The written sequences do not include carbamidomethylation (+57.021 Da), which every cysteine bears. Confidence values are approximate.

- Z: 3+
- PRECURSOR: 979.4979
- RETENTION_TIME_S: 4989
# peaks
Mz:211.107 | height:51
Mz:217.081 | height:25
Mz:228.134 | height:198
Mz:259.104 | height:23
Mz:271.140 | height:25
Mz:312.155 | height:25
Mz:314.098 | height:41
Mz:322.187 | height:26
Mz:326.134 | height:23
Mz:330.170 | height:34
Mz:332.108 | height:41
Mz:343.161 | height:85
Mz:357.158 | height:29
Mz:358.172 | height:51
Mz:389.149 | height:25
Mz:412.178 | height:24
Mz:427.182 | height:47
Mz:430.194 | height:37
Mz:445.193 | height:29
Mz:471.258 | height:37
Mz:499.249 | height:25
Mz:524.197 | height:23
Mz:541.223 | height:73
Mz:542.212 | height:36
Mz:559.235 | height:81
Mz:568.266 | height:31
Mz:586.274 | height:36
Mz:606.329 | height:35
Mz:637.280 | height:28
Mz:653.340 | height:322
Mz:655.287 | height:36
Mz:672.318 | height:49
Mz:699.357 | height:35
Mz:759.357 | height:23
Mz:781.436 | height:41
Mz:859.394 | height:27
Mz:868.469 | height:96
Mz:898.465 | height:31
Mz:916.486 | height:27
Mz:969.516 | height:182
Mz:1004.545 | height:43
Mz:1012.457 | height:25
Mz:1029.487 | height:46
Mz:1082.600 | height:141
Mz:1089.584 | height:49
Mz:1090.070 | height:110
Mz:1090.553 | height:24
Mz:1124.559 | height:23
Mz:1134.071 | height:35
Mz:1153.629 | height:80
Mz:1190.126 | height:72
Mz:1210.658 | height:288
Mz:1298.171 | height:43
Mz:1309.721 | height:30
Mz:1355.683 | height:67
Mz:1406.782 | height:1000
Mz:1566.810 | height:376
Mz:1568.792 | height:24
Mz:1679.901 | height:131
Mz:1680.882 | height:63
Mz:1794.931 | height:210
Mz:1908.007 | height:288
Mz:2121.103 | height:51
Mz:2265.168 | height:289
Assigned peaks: b2-NH3 211.107 | internal SE 217.081 | b2 228.134 | internal SGN 259.104 | internal GNV 271.140 | internal DSE-H2O 314.098 | y2 322.187 | b3-NH3 326.134 | internal DSE 332.108 | b3 343.161 | internal CPV 357.158 | internal SGNV 358.172 | internal DLC 389.149 | b4-H2O 412.178 | b4 430.194 | internal LDSE 445.193 | b5-H2O 541.223 | b5-NH3 542.212 | b5 559.235 | y5 653.340 | b6-NH3 655.287 | b6 672.318 | b7 759.357 | y6 781.436 | y7 868.469 | y8 969.516 | b10-NH3 1012.457 | b10 1029.487 | y9 1082.600 | b11-H2O 1124.559 | b22-NH3++ 1134.071 | y10 1153.629 | y11 1210.658 | y12 1309.721 | y13 1406.782 | y14 1566.810 | y15 1679.901 | y16 1794.931 | y17 1908.007 | y19 2121.103 | y21 2265.168
Interpretation: NLDSELSGNVIDLCPVGALTSKPYAFR
Assignment confidence: secure, 99%
Molecular formula: C129H206N34O42S
Calculated monoisotopic mass: 2935.4750 Da
Bond coverage: 21 of 26
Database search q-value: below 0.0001
Species: Sordaria macrospora
Order taken from the database: N1-L2, N9-V10, P23-A25, F26-R27

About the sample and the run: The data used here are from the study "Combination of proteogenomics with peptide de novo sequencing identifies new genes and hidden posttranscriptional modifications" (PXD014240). Taxonomy: Sordaria macrospora. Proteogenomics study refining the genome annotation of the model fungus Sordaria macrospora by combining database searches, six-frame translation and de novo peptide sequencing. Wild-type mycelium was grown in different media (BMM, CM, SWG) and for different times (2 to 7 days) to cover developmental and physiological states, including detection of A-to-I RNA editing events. Experimental condition: strain: R19027 (wild type); genotype: wild type; genome: PRJNA391581; material: mycelium; time: 7 days; medium: BMM liquid medium; method: trypsin digestion, pH 8. The sample was digested using trypsin.